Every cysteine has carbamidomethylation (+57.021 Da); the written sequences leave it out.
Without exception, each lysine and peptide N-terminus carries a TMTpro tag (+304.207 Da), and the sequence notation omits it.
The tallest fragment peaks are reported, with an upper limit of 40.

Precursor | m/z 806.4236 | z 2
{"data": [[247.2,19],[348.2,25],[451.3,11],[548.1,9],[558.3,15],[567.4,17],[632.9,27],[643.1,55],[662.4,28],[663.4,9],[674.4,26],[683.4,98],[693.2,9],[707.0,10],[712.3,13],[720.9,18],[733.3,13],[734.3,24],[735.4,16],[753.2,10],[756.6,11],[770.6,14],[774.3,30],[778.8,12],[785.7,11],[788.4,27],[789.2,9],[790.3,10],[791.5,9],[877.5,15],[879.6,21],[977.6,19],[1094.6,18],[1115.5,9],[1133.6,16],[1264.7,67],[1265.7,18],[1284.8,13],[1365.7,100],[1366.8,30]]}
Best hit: SVGM(ox)IAGGTGITPM
P(correct): 0.85
PTMs: oxidation on M4
Chemical formula: C62[13C]7H119N15[15N]2O22S2
Calculated mass: 1610.8333 Da
Precursor error: -0.4 ppm
Share of listed intensity explained: 36%
From protein: NADH-cytochrome b5 reductase 3 (CYB5R3, P00387)
Species: Homo sapiens
Measured neutral mass: 1610.833 Da
Order taken from the database: S1-A6, G7-T9, G10-I11, P13-M14
What each peak is:
| m/z | ion |
|---|---|
| 247.2 | y2 |
| 348.2 | y3 |
| 733.3 | y8 |
| 879.6 | b6 |
| 1094.6 | b9 |
| 1133.6 | b10-H2O |
| 1264.7 | b11 |
| 1265.7 | b11 M+1 |
| 1365.7 | b12 |
| 1366.8 | b12 M+1 |

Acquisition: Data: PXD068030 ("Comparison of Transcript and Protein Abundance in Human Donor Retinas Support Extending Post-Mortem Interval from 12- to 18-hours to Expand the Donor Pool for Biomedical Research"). In terms of species, the sample is from Homo sapiens. Experimental condition: material: retina (macular punch inferior to fovea); mixed in multiplex: post-mortem interval 12 h and 18 h, 7 donors; fraction: high pH fraction 23% acetonitrile. Digest: trypsin. The fragmentation method was CID, and the measurements were made on Orbitrap Eclipse. Fragments were measured at unit resolution, so match them within 0.5 m/z.